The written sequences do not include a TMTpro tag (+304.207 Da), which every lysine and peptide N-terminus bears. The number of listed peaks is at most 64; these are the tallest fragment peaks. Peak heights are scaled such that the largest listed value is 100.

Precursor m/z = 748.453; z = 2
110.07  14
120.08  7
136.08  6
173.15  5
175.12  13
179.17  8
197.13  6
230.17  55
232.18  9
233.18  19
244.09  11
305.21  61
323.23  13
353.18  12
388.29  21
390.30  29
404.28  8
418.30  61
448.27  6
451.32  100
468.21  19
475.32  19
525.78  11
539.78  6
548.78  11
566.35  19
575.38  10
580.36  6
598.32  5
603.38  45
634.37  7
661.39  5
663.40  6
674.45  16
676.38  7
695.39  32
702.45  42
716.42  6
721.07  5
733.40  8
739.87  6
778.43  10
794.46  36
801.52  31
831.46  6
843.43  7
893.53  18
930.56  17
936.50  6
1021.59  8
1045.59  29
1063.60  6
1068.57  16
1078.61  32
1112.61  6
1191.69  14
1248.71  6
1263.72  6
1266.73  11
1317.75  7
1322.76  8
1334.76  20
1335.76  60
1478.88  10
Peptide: LGQVVEDK - confident
Molecular formula: C54[13C]14H116N12[15N]4O20
Monoisotopic mass: 1494.8903 Da
Bond coverage: 7 of 7
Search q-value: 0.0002
Measured neutral mass: 1494.891 Da
Peak identities: 451.32 y1, 418.30 b1, 305.21 tag ion, 603.38 b3, 702.45 b4, 794.46 y4, 1078.61 y7, 695.39 y3, 801.52 b5, 390.30 a1, 1045.59 b7, 566.35 y2, 475.32 b2, 893.53 y5, 930.56 b6, 674.45 a4, 575.38 a3, 1021.59 y6

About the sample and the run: The biological source of the sample is Mus musculus. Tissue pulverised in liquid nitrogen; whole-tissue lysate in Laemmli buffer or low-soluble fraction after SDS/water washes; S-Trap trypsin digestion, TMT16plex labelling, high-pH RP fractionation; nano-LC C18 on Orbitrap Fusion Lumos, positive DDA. The sample: strain: C57BL/6J; genotype: wild type; mixed in run: ages 6, 15, 24 and 30 months. The enzyme used for digestion was trypsin. Spectra were acquired on Orbitrap Fusion Lumos.